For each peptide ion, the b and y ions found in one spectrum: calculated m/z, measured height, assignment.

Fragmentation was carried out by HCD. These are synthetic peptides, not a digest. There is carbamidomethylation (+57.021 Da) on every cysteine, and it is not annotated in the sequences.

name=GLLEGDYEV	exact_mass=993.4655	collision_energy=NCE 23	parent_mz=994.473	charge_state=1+
#,m/z,intensidade,atribuição
1,247.13,3,y2
2,284.20,14,b3
3,410.19,6,y3
4,413.24,14,b4
5,470.26,6,b5
6,525.22,3,y4
7,582.24,15,y5
8,585.29,33,b6
9,711.28,29,y6
10,748.35,79,b7
11,824.37,32,y7
12,877.39,100,b8
$$$$

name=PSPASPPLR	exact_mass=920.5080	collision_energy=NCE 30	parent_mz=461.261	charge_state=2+
#,m/z,intensidade,atribuição
1,175.12,6,y1
2,185.09,28,b2
3,241.66,2,y4++
4,285.17,1,y5++
5,288.20,1,y2
6,353.18,3,b4
7,369.22,100,y7++
8,385.26,4,y3
9,412.73,9,y8++
10,440.21,2,b5
11,482.31,29,y4
12,569.34,39,y5
13,634.32,1,b7
14,640.38,22,y6
15,737.43,59,y7
16,824.46,15,y8
$$$$

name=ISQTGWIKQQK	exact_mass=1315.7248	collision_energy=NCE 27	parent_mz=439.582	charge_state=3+
#,m/z,intensidade,atribuição
1,147.11,3,y1
2,201.12,8,b2
3,202.12,1,y3++
4,275.17,2,y2
5,322.71,1,y5++
6,403.23,3,y3
7,415.75,2,y6++
8,444.26,5,y7++
9,494.78,17,y8++
10,531.32,9,y4
11,558.81,14,y9++
12,585.82,1,b10++
13,602.33,100,y10++
14,644.41,8,y5
15,673.33,2,b6
16,830.49,3,y6
17,887.51,10,y7
18,988.56,12,y8
$$$$

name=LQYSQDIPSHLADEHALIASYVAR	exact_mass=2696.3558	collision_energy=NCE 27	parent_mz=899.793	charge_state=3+
#,m/z,intensidade,atribuição
1,175.12,3,y1
2,242.15,51,b2
3,246.16,1,y2
4,345.22,1,y3
5,405.21,11,b3
6,492.25,4,b4
7,508.29,2,y4
8,550.81,5,y10++
9,595.32,7,y5
10,615.34,8,y11++
11,620.30,2,b5
12,666.36,16,y6
13,672.85,2,y12++
14,708.37,3,y13++
15,735.33,9,b6
16,764.91,3,y14++
17,779.44,14,y7
18,799.38,1,b14++
19,833.44,6,y15++
20,848.41,8,b7
21,867.91,6,b15++
22,876.96,5,y16++
23,892.53,16,y8
24,903.43,10,b16++
25,925.48,100,y17++
26,959.97,8,b17++
27,963.56,12,y9
28,982.02,23,y18++
29,1016.51,5,b18++
30,1039.54,20,y19++
31,1052.03,2,b19++
32,1095.54,8,b20++
33,1100.62,4,y10
34,1103.57,8,y20++
35,1147.08,26,y21++
36,1169.56,1,b10
37,1228.61,45,y22++
38,1282.64,1,b11
39,1344.69,3,y12
40,1353.68,1,b12
41,1415.73,5,y13
42,1468.71,2,b13
43,1528.81,2,y14
44,1597.75,1,b14
45,1665.87,1,y15
46,1849.96,2,y17
$$$$